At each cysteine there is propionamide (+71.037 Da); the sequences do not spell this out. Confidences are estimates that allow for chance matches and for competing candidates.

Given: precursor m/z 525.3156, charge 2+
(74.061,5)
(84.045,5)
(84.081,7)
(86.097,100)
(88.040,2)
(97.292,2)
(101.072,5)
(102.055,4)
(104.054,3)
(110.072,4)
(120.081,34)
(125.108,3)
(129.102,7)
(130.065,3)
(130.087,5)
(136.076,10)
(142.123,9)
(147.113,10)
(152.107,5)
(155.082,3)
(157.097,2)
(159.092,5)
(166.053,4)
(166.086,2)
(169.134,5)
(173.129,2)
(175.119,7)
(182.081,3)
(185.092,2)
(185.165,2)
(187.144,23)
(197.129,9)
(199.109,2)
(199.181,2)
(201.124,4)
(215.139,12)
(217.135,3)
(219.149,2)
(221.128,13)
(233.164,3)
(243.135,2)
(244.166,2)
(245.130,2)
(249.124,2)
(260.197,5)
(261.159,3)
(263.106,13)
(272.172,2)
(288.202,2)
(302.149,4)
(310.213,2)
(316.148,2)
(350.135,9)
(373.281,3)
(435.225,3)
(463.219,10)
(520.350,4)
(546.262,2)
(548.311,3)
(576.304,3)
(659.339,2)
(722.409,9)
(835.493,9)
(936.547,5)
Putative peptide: LTLSDFLIK, firm, 99%
Mods: none; Chemical formula: C50H84N10O14; Mass error: -0.2 ppm; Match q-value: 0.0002; Species: Homo sapiens
Fragment matches:
imm. L/I	86.097
imm. F	120.081
a2	187.144
b2	215.139
LSDF internal	463.219
y1	147.113
SDF internal	350.135
y6	722.409
y7	835.493
b2-H2O	197.129
imm. K-NH3	84.081
y1-H2O	129.102
y2	260.197
imm. T	74.061
y8	936.547
y1-NH3	130.087
LS internal	201.124
y4	520.350
FL internal	261.159
y3	373.281
FL-CO internal	233.164
LSD internal	316.148
b3-H2O	310.213
imm. D	88.040
b6-H2O	659.339
LS-CO internal	173.129

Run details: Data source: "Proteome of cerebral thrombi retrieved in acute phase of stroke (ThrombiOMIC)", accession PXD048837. Sample: Homo sapiens. Conditions of this sample: material: cerebral thrombus; clinical group: acute ischemic stroke with large vessel occlusion; treatment: mechanical thrombectomy; extract: gel portion 130-40 kDa, in-gel tryptic digest. Protease: trypsin. Instrument = Q Exactive; fragmentation = HCD.